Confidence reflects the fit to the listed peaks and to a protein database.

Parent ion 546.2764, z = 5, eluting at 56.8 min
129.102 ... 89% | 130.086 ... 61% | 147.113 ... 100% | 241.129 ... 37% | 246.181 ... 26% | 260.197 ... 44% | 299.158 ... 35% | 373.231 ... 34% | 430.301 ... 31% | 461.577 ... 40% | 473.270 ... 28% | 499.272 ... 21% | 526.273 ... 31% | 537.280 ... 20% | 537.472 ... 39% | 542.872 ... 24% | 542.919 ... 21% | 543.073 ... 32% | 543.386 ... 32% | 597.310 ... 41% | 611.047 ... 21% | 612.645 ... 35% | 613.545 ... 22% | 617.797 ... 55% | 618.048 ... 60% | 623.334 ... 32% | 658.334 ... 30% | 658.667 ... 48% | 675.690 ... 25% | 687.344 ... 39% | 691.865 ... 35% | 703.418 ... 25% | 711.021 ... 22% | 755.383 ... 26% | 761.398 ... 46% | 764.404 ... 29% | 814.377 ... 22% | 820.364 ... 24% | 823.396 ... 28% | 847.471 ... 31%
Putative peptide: (cam)-TRPNAASHQGRDYDLNEIRSELK
Confidence in the match: long shot
Next best: none found
Peak labels:
mz,ion
129.102,y1-H2O
130.086,y1-NH3
147.113,y1
260.197,y2
299.158,b5^2
373.231,y6^2
526.273,b4
542.872,precursor-NH3^5
542.919,b14^3
543.073,precursor-NH3^5 13C
597.310,b5
612.645,y15^3
658.334,y16^3
658.667,y16^3 13C
687.344,y17^3
711.021,y18^3
755.383,b7
823.396,b21^3

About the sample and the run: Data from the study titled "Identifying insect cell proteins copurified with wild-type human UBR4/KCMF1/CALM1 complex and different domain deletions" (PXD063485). Sample species: Trichoplusia ni. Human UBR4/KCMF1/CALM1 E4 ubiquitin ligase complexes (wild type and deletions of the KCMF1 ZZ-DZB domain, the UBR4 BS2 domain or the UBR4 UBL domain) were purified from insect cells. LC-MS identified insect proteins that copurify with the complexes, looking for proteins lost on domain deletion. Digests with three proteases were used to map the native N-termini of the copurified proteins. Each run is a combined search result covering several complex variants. Sample conditions: strain: High Five cells; material: purified recombinant human UBR4/KCMF1/CALM1 complex with copurified insect proteins; extract: HisTrap affinity and size-exclusion purification. Enzyme: trypsin. Acquired on Orbitrap Exploris 480 with HCD.